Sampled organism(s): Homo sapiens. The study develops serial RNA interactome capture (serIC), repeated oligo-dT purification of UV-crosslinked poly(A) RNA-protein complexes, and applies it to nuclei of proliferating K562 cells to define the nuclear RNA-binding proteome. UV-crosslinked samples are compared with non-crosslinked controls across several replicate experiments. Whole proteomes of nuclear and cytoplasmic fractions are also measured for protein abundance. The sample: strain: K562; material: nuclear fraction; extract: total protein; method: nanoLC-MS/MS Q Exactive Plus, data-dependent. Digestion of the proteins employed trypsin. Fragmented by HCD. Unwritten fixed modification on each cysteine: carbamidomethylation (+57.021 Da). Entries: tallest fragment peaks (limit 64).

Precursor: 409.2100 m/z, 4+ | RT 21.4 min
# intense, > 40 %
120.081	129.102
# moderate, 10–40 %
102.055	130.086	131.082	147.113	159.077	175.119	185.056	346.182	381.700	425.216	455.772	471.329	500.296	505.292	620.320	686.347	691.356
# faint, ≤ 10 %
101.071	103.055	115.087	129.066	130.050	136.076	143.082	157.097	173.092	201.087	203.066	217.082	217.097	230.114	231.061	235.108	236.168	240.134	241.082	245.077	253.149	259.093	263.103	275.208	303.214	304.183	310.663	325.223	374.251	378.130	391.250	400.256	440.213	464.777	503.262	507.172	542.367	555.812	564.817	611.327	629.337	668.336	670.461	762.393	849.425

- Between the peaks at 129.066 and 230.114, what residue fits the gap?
  gap=101.048; residue=threonine (T); residue mass=101.048

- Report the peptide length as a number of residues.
  Residues: 17.

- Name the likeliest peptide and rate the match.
  AGTKAAEGVSAADMAKR (strong, 90%)

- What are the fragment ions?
  175.119 = y1 | 303.214 = y2 | 374.251 = y3 | 505.292 = y4 | 253.149 = y4++ | 620.320 = y5 | 310.663 = y5++ | 691.356 = y6 | 346.182 = y6++ | 762.393 = y7 | 381.700 = y7++ | 849.425 = y8 | 425.216 = y8++ | 503.262 = y10++ | 129.066 = b2 | 230.114 = b3 | 686.347 = b8 | 668.336 = b8-H2O | 101.071 = a2 | 102.055 = immonium E
Likely interfering peptide: FDDEEAEEKAPVKK/4 at m/z 409.45, with 147.113 = y1 | 263.103 = b2 | 275.208 = y2 | 378.130 = b3 | 471.329 = y4 | 507.172 = b4 | 542.367 = y5 | 670.461 = y6